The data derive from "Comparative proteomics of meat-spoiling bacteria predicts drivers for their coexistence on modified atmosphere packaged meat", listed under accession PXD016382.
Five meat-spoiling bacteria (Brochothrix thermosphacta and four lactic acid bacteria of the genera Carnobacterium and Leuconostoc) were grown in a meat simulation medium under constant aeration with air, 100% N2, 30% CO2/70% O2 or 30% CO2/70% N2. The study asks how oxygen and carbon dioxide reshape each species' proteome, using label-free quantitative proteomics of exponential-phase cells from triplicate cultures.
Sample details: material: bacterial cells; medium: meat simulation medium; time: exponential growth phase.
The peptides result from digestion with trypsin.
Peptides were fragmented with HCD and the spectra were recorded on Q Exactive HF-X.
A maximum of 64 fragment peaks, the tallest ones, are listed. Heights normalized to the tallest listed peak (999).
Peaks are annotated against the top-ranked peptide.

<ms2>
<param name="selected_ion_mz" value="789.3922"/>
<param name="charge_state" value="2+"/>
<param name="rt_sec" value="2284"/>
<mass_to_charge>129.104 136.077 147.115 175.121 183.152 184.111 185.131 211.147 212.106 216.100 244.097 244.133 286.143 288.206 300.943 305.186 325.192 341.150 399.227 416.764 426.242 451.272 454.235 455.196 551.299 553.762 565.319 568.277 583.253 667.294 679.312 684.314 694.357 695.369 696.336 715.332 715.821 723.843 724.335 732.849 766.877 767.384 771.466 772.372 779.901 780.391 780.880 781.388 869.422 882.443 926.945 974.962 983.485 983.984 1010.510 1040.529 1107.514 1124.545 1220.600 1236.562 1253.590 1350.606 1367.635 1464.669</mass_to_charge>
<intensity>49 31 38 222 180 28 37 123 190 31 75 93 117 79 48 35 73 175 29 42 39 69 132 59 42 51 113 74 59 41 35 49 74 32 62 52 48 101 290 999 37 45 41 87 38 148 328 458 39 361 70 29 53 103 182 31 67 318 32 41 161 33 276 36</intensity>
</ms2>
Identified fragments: 175.121 = y1 +R, 288.206 = y2 +L, 451.272 = y3 +Y, 565.319 = y4 +N, 694.357 = y5 +E, 781.388 = y6 +S, 882.443 = y7 +T, 1010.510 = y8 +Q, 1124.545 = y9 +N, 1253.590 = y10 +E, 1367.635 = y11 +N, 684.314 = y11^2, 732.849 = y12^2 +P, 211.147 = b2 +LP, 325.192 = b3 +N, 454.235 = b4 +E, 568.277 = b5 +N, 696.336 = b6 +Q, 1107.514 = y9-NH3, 1236.562 = y10-NH3, 1350.606 = y11-NH3, 723.843 = y12-H2O^2, 724.335 = y12-NH3^2, 679.312 = b6-NH3, 183.152 = a2, 426.242 = a4, 780.391 = p-H2O^2, 780.880 = p-NH3^2, 184.111 = int(PN-CO), 212.106 = int(PN), 216.100 = int(NE-CO), 244.097 = int(NE), 341.150 = int(PNE), 455.196 = int(PNEN), 583.253 = int(PNENQ), 136.077 = imm Y
Possible peptides:
1. LPNENQTSENYLR | 0.99
Chemical formula: C66H104N20O25
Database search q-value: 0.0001
Precursor neutral mass: 1576.770 Da
Order not shown by the fragments: none